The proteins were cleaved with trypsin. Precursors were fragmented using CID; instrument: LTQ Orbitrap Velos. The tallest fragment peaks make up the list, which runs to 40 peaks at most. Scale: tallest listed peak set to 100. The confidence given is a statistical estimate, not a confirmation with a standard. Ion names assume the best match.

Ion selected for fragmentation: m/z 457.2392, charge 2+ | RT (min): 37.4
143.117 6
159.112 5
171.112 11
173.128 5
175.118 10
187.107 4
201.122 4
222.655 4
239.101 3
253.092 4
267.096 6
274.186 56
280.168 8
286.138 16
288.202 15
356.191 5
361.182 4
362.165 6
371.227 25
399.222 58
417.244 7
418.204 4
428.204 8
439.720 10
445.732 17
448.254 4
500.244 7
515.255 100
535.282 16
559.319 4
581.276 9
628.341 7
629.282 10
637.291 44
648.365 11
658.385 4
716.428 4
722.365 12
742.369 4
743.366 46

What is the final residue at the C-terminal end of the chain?
Arginine, written R.

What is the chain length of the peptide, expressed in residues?
9 residues in total.

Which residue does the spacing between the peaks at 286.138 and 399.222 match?
They sit 113.084 apart, and that matches leucine or isoleucine (L/I) (residue mass 113.084).

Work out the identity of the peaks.
y1 +R at 175.118, y3 +GE at 361.182, y4 +G at 418.204, y5 +P at 515.255, y6 +L at 628.341, y7 +D at 743.366, b2 +VA at 171.112, b3 +D at 286.138, b4 +L at 399.222, b6-18 at 535.282, a2 at 143.117, a4 at 371.227

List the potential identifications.
VADLPGGER
Match confidence: near certain, 99%

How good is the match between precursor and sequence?
Referenced to the computed m/z of 457.2405, the error is -2.9 ppm.

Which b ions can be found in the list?
b2, b3 and b4.

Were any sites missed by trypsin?
Zero.